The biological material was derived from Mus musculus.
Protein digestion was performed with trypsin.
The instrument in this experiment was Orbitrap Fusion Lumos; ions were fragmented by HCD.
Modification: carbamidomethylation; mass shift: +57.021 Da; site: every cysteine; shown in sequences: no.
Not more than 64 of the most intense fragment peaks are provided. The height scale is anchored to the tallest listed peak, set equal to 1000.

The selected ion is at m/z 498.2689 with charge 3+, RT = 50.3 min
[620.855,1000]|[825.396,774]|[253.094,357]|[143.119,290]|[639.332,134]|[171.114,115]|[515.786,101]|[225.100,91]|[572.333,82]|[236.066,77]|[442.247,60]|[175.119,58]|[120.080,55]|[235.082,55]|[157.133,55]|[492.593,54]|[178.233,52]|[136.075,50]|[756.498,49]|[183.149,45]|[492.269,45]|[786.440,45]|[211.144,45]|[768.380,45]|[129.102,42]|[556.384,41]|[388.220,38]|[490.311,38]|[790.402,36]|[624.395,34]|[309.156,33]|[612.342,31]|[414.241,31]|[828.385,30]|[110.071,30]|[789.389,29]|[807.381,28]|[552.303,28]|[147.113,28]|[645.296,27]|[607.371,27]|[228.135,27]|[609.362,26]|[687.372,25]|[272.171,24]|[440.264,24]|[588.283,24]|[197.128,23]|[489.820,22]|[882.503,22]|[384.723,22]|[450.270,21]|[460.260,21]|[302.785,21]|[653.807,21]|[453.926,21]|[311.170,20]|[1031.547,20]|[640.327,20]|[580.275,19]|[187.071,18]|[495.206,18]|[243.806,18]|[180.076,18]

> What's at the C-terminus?
Residue: arginine (R).

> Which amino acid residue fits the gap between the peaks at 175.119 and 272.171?
Measured gap 97.052 versus residue mass 97.053: a match to proline (P).

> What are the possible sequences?
  DHPLMFQPVRPR: 99%

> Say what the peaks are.
110.071,imm H
120.080,imm F
175.119,y1
197.128,internal PV
225.100,a2
235.082,b2-H2O
253.094,b2
272.171,y2
414.241,y10+++
450.270,y7++
492.269,p-H2O+++
492.593,p-NH3+++
515.786,y8++
572.333,y9++
607.371,y5-NH3
612.342,y10-NH3++
620.855,y10++
624.395,y5
882.503,y7-NH3
Probable second peptide in the scan: LPVALDPGSK [z=2] - y1 147.113, b2 211.144, y4 388.220, b6 609.362, y7 687.372, y8 786.440